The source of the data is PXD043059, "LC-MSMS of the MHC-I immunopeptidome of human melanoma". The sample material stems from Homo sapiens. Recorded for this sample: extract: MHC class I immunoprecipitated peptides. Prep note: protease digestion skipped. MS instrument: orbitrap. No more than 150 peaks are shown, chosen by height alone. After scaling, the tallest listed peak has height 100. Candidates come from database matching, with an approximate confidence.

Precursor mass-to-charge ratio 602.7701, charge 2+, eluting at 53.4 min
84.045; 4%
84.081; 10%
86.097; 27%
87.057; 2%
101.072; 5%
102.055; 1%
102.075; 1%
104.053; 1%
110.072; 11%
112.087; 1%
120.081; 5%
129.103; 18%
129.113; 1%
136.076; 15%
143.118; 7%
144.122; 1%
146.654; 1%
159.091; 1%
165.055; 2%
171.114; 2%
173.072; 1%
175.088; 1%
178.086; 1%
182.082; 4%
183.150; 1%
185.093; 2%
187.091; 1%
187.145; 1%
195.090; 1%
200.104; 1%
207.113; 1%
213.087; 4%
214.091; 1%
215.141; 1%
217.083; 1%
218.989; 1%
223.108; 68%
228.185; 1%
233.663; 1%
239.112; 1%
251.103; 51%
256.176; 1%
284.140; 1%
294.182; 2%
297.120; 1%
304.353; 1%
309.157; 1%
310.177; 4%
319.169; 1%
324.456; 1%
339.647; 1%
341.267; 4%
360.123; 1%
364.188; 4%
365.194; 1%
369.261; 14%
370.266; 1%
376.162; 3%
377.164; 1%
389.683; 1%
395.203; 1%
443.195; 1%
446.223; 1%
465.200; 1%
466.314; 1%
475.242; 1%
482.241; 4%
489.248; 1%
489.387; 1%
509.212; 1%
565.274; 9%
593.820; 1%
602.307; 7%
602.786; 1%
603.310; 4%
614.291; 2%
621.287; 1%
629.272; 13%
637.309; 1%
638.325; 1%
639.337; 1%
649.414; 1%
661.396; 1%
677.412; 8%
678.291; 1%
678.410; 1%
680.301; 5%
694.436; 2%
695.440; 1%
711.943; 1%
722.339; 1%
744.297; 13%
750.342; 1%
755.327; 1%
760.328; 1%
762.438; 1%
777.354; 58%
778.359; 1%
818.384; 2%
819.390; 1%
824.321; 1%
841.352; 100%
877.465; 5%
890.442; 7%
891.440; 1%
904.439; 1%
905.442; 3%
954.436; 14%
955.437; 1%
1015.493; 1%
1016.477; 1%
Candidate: SYLPDM(+15.99)SGRY, 99%
Modified residues: oxidation on M6
Chemical formula: C52H77N13O18S
Mass error: +2.2 ppm
Cleavages seen: 7 of 9
Protein match: Filamin-C (FLNC, Q14315)
Protein positions: 1601-1610
Species: Homo sapiens
Order not shown by the fragments: S1-Y2, G8-R9
Ion assignments:
841.35,y7
223.11,a2
777.35,y7-CH4SO
251.10,b2
86.10,imm. L/I
136.08,imm. Y
954.44,y8
744.30,y6
629.27,y5
565.27,y5-CH4SO
890.44,y8-CH4SO
680.30,y6-CH4SO
182.08,y1
213.09,int(PD)
364.19,b3
482.24,y4
185.09,int(PD-CO)
360.12,int(PDM(+15.99))
778.36,y7-CH4SO isotope
104.05,imm. M
824.32,y7-NH3
112.09,imm. R-NH3
395.20,y3
891.44,y8-CH4SO isotope
955.44,y8 isotope
129.11,imm. R
214.09,int(PD) isotope
365.19,b3 isotope